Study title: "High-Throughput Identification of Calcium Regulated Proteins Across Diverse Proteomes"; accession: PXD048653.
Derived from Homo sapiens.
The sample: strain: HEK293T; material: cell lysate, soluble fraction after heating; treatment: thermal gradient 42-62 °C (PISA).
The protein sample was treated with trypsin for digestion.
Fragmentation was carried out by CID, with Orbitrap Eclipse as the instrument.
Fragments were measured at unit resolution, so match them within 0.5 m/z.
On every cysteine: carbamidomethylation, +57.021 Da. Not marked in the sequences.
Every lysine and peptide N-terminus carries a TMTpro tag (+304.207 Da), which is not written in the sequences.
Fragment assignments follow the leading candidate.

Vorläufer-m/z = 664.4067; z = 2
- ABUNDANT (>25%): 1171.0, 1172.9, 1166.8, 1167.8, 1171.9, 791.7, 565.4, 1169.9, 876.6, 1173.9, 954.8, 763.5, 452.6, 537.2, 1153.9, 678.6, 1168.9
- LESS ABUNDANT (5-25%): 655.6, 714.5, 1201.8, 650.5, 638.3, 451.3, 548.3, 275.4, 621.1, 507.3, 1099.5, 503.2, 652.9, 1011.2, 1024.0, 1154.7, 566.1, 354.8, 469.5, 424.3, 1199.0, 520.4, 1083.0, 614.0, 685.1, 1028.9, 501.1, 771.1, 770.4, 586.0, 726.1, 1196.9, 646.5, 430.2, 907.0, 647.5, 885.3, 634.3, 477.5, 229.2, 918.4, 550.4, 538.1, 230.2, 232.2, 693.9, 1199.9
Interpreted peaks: y2-NH3+ 229.2 | a1+ 424.3 | b1+ 452.6 | y4-NH3+ 520.4 | y4+ 537.2 | y4+ M+1 538.1 | b2+ 565.4 | a3+ or y5+ 650.5 | p-H2O++ 655.6 | b3+ 678.6 | y6+ 763.5 | b4+ 791.7 | y7+ 876.6 | b5+ 954.8 | b7+ 1153.9
Candidate: FILLYQAR
Estimated confidence: 99%
Runners-up: none
Elemental formula: C58[13C]7H103N13[15N]2O14
Error: +0.3 ppm
Explained intensity: 33%
Bonds covered: 6 of 7
Precursor neutral mass: 1326.799 Da
Order not shown by the fragments: Q6-A7